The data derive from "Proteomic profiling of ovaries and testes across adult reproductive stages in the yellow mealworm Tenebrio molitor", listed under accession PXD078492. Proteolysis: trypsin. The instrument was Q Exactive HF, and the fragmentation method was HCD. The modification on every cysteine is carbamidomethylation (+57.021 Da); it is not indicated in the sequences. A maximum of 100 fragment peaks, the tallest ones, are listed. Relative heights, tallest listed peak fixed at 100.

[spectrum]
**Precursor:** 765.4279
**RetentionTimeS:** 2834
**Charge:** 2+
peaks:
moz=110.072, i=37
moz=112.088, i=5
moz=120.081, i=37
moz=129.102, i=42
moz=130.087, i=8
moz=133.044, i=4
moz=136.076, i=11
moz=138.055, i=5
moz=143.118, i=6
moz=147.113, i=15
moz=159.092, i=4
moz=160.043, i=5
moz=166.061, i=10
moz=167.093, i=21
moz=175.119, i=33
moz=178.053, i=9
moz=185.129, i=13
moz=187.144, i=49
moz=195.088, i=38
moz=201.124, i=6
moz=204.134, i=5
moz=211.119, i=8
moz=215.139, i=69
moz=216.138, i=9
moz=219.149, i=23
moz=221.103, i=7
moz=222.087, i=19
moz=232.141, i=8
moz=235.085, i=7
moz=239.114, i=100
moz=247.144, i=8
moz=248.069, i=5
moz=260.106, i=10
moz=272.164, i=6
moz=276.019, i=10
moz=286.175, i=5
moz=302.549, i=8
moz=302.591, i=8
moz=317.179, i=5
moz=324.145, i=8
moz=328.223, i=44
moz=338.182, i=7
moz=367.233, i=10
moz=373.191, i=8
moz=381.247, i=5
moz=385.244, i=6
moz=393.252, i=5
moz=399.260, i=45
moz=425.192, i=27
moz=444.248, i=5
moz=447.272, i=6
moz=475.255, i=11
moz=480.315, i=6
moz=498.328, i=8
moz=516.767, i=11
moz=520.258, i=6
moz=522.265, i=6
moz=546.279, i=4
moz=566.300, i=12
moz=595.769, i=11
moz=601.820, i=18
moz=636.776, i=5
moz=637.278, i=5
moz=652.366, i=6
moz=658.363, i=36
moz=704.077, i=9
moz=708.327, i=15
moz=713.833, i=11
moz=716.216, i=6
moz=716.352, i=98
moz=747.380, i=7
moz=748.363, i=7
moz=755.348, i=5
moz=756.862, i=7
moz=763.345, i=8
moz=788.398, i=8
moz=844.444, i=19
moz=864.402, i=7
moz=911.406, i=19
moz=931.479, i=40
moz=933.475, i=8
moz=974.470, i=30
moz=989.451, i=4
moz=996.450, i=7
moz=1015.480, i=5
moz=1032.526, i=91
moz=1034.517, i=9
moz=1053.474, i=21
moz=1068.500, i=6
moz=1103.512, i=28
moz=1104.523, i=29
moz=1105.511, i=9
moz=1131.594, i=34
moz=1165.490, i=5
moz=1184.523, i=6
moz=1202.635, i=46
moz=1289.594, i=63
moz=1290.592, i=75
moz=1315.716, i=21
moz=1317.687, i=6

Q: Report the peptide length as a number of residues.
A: 14 residues.

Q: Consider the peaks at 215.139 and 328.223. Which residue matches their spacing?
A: The two peaks differ by 113.084; this matches leucine or isoleucine (L/I), residue mass 113.084.

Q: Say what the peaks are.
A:
| m/z | ion |
|---|---|
| 175.119 | y1 +R |
| 232.141 | y2 +G |
| 716.352 | y6 |
| 844.444 | y7 +K |
| 931.479 | y8 +S |
| 1032.526 | y9 +T |
| 516.767 | y9++ |
| 1131.594 | y10 +V |
| 566.300 | y10++ |
| 1202.635 | y11 +A |
| 601.820 | y11++ |
| 1315.716 | y12 +I |
| 658.363 | y12++ |
| 215.139 | b2 +TI |
| 328.223 | b3 +I |
| 399.260 | b4 +A |
| 498.328 | b5 +V |
| 381.247 | b4-H2O |
| 480.315 | b5-H2O |
| 447.272 | b9-H2O++ |
| 187.144 | a2 |
| 317.179 | int TSK |
| 385.244 | int IAVT |
| 112.088 | imm R-NH3 |
| 133.044 | imm C(cam) |

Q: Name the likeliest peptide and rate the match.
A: TIIAVTSKPCQVGR
Match confidence: almost certain
Apparently also in the isolation window: THWEGEELAHYR (2+, m/z 764.35): b2 239.114, y2 338.182, b3 425.192, y4 546.279, y8 974.470, y9 1103.512, y10 1289.594